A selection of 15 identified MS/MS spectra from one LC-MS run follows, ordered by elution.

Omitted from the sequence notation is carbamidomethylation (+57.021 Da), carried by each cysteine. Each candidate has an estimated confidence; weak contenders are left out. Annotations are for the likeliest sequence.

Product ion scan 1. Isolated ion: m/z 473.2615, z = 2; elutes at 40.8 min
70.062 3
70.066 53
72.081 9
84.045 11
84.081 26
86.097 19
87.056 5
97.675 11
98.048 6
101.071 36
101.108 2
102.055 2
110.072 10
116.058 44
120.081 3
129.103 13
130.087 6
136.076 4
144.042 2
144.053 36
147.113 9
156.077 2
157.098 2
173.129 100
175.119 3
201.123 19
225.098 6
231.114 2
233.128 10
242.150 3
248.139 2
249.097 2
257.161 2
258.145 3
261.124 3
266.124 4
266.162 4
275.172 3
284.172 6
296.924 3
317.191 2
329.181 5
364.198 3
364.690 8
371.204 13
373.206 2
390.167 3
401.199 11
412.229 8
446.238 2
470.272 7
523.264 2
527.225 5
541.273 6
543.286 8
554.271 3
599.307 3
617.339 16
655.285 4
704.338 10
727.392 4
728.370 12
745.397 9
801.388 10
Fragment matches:
- 147.113: y1
- 284.172: y2
- 371.204: y3
- 470.272: y4
- 617.339: y5
- 745.397: y6
- 373.206: y6^2
- 201.123: b2
- 329.181: b3
- 129.103: y1-H2O
- 130.087: y1-NH3
- 266.162: y2-H2O
- 727.392: y6-H2O
- 728.370: y6-NH3
- 364.198: y6-H2O^2
- 364.690: y6-NH3^2
- 173.129: a2
- 225.098: internal SH
- 242.150: internal LQ
- 72.081: V immonium
- 84.045: Q-NH3 immonium
- 84.081: K-NH3 immonium
- 86.097: L/I immonium
- 101.071: Q immonium
- 101.108: K immonium
- 110.072: H immonium
- 120.081: F immonium
Top candidate: SLQFVSHK
Estimated probability: 99%

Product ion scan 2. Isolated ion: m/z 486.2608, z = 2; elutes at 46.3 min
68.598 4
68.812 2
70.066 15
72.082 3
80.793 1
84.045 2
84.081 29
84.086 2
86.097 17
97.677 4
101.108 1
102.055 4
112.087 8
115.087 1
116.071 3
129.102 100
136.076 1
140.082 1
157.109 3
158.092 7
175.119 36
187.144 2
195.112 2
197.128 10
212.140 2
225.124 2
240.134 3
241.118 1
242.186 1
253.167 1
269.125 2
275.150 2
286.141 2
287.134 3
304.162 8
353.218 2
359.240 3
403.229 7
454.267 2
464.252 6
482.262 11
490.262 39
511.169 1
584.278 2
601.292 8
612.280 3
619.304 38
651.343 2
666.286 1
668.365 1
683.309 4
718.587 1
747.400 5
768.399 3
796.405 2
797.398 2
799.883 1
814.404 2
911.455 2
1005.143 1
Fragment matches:
- 175.119: y1
- 304.162: y2
- 403.229: y3
- 490.262: y4
- 619.304: y5
- 747.400: y6
- 225.124: b2
- 353.218: b3
- 482.262: b4
- 668.365: b6
- 797.398: b7
- 157.109: y1-H2O
- 158.092: y1-NH3
- 287.134: y2-NH3
- 601.292: y5-H2O
- 464.252: b4-H2O
- 84.045: a1
- 197.128: a2
- 454.267: a4
- 242.186: internal LK
- 72.082: V immonium
- 84.081: K-NH3 immonium
- 86.097: L/I immonium
- 101.108: K immonium
- 102.055: E immonium
- 112.087: R-NH3 immonium
Top candidate: (pyro)-QLKESVER
Estimated probability: 99%

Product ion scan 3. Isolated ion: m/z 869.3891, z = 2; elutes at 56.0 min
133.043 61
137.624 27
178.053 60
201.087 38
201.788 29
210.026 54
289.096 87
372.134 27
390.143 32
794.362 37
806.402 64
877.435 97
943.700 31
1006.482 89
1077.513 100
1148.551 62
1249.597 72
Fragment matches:
- 806.402: y7
- 877.435: y8
- 1006.482: y9
- 1077.513: y10
- 1148.551: y11
- 1249.597: y12
- 201.087: b2
- 289.096: internal CQ
- 372.134: internal CQT-H2O
- 390.143: internal CQT
- 133.043: C(cam) immonium
Top candidate: AECQTAAEATDVTQSR
Estimated probability: 90%

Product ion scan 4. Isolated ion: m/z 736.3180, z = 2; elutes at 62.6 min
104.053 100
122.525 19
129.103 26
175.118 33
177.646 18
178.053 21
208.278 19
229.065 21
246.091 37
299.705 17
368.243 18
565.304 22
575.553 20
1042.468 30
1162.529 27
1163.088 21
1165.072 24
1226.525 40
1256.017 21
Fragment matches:
- 175.118: y1
- 565.304: y5
- 1042.468: y9
- 1226.525: y11
- 246.091: b2
- 229.065: b2-NH3
- 104.053: M immonium
Top candidate: MNPSSNEM(ox)GSVFR
Estimated probability: 90%

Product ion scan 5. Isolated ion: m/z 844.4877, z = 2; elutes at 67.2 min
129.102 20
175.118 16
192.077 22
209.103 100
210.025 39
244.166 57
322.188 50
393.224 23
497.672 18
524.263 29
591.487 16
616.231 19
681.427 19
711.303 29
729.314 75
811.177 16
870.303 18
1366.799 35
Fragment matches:
- 244.166: y2
- 681.427: y6
- 1366.799: y12
- 209.103: b2
- 322.188: b3
- 393.224: b4
- 524.263: b5
- 129.102: y1-H2O
Top candidate: AHLAMVQQKPVQLPK
Estimated probability: 90%

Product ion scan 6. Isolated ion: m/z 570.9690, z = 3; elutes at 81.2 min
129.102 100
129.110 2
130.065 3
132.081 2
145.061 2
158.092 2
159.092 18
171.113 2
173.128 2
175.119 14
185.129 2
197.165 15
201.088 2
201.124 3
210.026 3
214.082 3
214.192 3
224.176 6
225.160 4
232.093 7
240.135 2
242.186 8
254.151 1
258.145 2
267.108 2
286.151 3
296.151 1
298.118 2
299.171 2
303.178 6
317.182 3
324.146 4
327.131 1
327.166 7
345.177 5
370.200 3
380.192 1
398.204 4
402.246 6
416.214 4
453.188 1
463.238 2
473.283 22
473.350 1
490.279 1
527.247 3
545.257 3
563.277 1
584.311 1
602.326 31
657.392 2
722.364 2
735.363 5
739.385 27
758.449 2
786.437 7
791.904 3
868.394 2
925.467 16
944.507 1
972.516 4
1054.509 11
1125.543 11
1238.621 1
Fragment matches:
- 175.119: y1
- 303.178: y2
- 402.246: y3
- 473.283: y4
- 602.326: y5
- 739.385: y6
- 370.200: y6^2
- 925.467: y7
- 463.238: y7^2
- 1054.509: y8
- 1125.543: y9
- 563.277: y9^2
- 735.363: y13^2
- 791.904: y14^2
- 242.186: b2
- 657.392: b7
- 786.437: b8
- 972.516: b9
- 1238.621: b11
- 158.092: y1-NH3
- 286.151: y2-NH3
- 584.311: y5-H2O
- 722.364: y6-NH3
- 224.176: b2-H2O
- 225.160: b2-NH3
- 214.192: a2
- 145.061: internal SG
- 171.113: internal AV
- 173.128: internal LS-CO
- 185.129: internal LA
- 201.088: internal AE
- 201.124: internal LS
- 214.082: internal SGS-H2O
- 232.093: internal SGS
- 240.135: internal LSG-H2O
- 258.145: internal LSG
- 267.108: internal HE
- 296.151: internal WH-CO
- 299.171: internal AVQ
- 324.146: internal WH
- 345.177: internal LSGS
- 453.188: internal EWH
- 159.092: W immonium
Top candidate: KLSGSLAEWHEAVQR
Estimated probability: 99%

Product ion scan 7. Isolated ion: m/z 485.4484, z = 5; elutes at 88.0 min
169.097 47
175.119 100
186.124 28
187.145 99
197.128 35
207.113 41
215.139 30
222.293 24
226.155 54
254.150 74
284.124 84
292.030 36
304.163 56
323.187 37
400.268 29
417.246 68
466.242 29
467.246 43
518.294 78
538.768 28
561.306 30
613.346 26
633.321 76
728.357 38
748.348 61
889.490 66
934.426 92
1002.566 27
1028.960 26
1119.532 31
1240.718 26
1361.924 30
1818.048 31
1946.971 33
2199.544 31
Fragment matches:
- 175.119: y1
- 304.163: y2
- 417.246: y3
- 518.294: y4
- 633.321: y5
- 748.348: y6
- 934.426: y7
- 254.150: b3-H2O
- 284.124: internal PAD
Top candidate: GTLPADYRPPVHGKWDDTIER
Estimated probability: 90%

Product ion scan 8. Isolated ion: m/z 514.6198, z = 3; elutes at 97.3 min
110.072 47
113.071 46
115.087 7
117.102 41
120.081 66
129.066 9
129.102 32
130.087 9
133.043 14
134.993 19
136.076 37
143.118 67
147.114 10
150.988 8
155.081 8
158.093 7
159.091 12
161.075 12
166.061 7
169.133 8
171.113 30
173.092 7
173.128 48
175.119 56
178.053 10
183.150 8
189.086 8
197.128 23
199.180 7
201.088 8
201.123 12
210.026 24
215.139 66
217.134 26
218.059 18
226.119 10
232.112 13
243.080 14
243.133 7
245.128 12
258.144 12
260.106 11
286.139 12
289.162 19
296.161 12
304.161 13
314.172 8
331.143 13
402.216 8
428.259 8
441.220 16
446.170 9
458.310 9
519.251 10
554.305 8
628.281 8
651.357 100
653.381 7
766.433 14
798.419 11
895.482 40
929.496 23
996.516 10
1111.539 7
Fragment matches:
- 175.119: y1
- 458.310: y4
- 766.433: y7
- 929.496: y8
- 243.133: b2
- 314.172: b3
- 158.093: y1-NH3
- 296.161: b3-H2O
- 215.139: a2
- 258.144: internal AVS
- 110.072: H immonium
- 136.076: Y immonium
Top candidate: EIAVSIYNHGGLIR
Estimated probability: 90%
Likely interfering peptide: VCGLDTPFPLHER (3+, m/z 514.26): b2 260.106, y2 304.161, y3 441.220, y4 554.305, y5 651.357, y7 895.482

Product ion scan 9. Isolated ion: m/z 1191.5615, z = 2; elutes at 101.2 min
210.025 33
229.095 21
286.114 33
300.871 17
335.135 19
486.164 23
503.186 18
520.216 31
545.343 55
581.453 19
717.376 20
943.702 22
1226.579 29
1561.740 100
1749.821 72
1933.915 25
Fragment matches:
- 545.343: y5
- 717.376: y7
- 1226.579: y11
- 1561.740: y14
- 1749.821: y16
- 1933.915: y18
- 229.095: b2
- 286.114: b3
- 520.216: b5
- 503.186: b5-NH3
- 335.135: internal NGY
Top candidate: NNGYAISTPTHSQYMGDGILSR
Estimated probability: 90%

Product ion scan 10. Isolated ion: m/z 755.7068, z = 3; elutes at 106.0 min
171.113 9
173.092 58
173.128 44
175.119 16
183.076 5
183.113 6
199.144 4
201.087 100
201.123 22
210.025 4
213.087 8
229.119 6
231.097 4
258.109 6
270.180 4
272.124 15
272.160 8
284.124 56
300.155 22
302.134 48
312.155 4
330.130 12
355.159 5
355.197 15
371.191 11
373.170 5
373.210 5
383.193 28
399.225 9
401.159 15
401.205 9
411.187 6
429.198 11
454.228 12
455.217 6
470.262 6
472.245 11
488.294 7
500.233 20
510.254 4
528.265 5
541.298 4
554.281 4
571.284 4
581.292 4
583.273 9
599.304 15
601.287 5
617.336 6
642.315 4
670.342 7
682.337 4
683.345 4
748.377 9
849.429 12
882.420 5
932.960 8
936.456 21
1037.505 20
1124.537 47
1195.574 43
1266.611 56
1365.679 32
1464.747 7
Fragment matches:
- 175.119: y1
- 488.294: y4
- 617.336: y5
- 748.377: y6
- 849.429: y7
- 936.456: y8
- 1037.505: y9
- 1124.537: y10
- 1195.574: y11
- 1266.611: y12
- 1365.679: y13
- 683.345: y13^2
- 1464.747: y14
- 932.960: y18^2
- 201.087: b2
- 302.134: b3
- 401.205: b4
- 472.245: b5
- 601.287: b6
- 510.254: y9-H2O^2
- 183.076: b2-H2O
- 284.124: b3-H2O
- 383.193: b4-H2O
- 454.228: b5-H2O
- 583.273: b6-H2O
- 882.420: b9-H2O
- 173.092: a2
- 373.210: a4
- 171.113: internal VA
- 173.128: internal TV-CO
- 183.113: internal TV-H2O
- 199.144: internal VV
- 201.123: internal TV
- 213.087: internal ET-H2O
- 229.119: internal EV
- 231.097: internal ET
- 270.180: internal VVA
- 272.124: internal AEA
- 272.160: internal TVA
- 300.155: internal VAE
- 330.130: internal EAE
- 371.191: internal VAEA
- 399.225: internal AEVV
- 429.198: internal EAEV
Top candidate: AETVAEAEVVAASTSTMENAKR
Estimated probability: 99%

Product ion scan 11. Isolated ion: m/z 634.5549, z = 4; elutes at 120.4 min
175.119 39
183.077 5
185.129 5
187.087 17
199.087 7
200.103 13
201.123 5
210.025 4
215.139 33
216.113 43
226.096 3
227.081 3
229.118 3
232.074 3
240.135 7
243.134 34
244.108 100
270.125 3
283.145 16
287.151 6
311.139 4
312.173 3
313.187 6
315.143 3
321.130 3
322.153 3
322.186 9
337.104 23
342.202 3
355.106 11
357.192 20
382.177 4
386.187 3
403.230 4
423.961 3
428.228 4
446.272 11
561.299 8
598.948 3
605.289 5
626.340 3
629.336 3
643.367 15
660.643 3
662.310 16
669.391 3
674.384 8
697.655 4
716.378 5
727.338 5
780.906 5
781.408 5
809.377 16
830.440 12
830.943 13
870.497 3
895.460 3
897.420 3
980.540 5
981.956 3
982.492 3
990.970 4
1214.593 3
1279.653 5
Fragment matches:
- 175.119: y1
- 643.367: y6
- 322.186: y6^2
- 629.336: y11^2
- 897.420: y15^2
- 660.643: y16^3
- 244.108: b2
- 357.192: b3
- 428.228: b4
- 626.340: y6-NH3
- 981.956: y16-NH3^2
- 226.096: b2-H2O
- 216.113: a2
- 313.187: internal LAQ
Top candidate: GWLAQWYEDESRYAHPASGRR
Estimated probability: 90%
Likely interfering peptide: LEVEEERFPVLDASLR (3+, m/z 634.67): b2 243.134, b3 342.202, y4 446.272, y5 561.299, y6 674.384

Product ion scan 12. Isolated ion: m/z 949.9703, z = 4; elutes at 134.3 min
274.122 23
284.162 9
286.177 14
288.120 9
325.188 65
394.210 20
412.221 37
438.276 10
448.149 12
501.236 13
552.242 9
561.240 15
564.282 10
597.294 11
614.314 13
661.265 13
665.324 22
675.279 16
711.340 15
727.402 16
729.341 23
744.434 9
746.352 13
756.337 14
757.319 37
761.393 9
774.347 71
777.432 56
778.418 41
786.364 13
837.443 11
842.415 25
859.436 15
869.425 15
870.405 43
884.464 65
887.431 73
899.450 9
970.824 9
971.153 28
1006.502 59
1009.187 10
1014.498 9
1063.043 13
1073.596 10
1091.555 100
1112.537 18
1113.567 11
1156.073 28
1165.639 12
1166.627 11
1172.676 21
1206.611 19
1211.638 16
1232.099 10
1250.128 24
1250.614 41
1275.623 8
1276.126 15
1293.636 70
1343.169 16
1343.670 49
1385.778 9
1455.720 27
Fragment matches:
- 777.432: y6
- 1165.639: y9
- 884.464: y14^2
- 1006.502: y16^2
- 1063.043: y17^2
- 1091.555: y18^2
- 1156.073: y19^2
- 1206.611: y20^2
- 1250.128: y21^2
- 1293.636: y22^2
- 1343.169: y23^2
- 1455.720: y25^2
- 970.824: y25^3
- 274.122: b2
- 561.240: b5
- 675.279: b6
- 774.347: b7
- 887.431: b8
- 1112.537: b10
- 756.337: b7-H2O
- 757.319: b7-NH3
- 869.425: b8-H2O
- 870.405: b8-NH3
- 746.352: a7
- 859.436: a8
- 288.120: internal TGE
- 325.188: internal PQV
- 412.221: internal PQVS
- 438.276: internal VLPQ
- 448.149: internal CTGE
- 971.153: y25^3 iso1
Top candidate: LCTGENVLPQVSSTEGIDEPSFRDQFLPQLTYR
Estimated probability: 99%

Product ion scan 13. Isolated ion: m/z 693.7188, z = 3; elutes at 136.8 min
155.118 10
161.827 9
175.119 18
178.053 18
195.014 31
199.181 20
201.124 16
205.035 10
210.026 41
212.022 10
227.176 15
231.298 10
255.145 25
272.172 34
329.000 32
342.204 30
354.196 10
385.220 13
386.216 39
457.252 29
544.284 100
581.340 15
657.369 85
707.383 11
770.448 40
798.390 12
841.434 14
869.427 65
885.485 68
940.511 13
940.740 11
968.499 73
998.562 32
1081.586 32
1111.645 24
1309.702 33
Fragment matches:
- 175.119: y1
- 272.172: y2
- 386.216: y3
- 457.252: y4
- 544.284: y5
- 657.369: y6
- 770.448: y7
- 885.485: y8
- 998.562: y9
- 1111.645: y10
- 385.220: b3
- 581.340: b5
- 798.390: b7
- 869.427: b8
- 968.499: b9
- 1081.586: b10
- 1309.702: b12
- 255.145: y2-NH3
- 841.434: a8
- 199.181: internal LL-CO
- 201.124: internal LS
- 227.176: internal LL
- 342.204: internal LLD
Top candidate: RIDPVGCAVLLDLLSANPR
Estimated probability: 99%

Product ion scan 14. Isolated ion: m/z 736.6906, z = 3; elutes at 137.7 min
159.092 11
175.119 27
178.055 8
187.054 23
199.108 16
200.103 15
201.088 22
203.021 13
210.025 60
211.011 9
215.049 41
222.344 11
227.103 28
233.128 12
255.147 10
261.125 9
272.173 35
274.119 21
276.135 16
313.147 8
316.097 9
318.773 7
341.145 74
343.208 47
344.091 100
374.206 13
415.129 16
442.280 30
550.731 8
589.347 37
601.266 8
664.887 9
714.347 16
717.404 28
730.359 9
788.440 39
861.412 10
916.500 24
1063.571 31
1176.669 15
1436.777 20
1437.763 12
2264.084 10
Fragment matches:
- 175.119: y1
- 272.173: y2
- 343.208: y3
- 442.280: y4
- 589.347: y5
- 717.404: y6
- 788.440: y7
- 916.500: y8
- 1063.571: y9
- 1176.669: y10
- 1436.777: y12
- 255.147: y2-NH3
- 341.145: internal PEN
- 374.206: internal PYL
- 601.266: internal PENPY
- 714.347: internal PENPYL
Top candidate: CAEAPENPYLFQAQFVAPR
Estimated probability: 99%

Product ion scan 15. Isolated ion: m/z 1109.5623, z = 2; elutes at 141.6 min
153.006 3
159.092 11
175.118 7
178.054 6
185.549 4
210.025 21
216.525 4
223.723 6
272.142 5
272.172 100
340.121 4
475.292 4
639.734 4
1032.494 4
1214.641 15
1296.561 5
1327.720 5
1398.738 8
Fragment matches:
- 175.118: y1
- 272.172: y2
- 1214.641: y11
- 1327.720: y12
- 159.092: W immonium
Top candidate: YDWNAGLAISTQLADVLDPR
Estimated probability: 90%

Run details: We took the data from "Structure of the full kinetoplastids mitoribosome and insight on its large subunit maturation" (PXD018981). The study's record names Leishmania tarentolae and Trypanosoma cruzi cruzi. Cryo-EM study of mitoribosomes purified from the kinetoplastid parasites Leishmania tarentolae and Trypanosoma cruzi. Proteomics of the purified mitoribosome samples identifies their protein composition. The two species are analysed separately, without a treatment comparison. Protein digestion was performed with trypsin. Data were collected with HCD fragmentation on Q Exactive.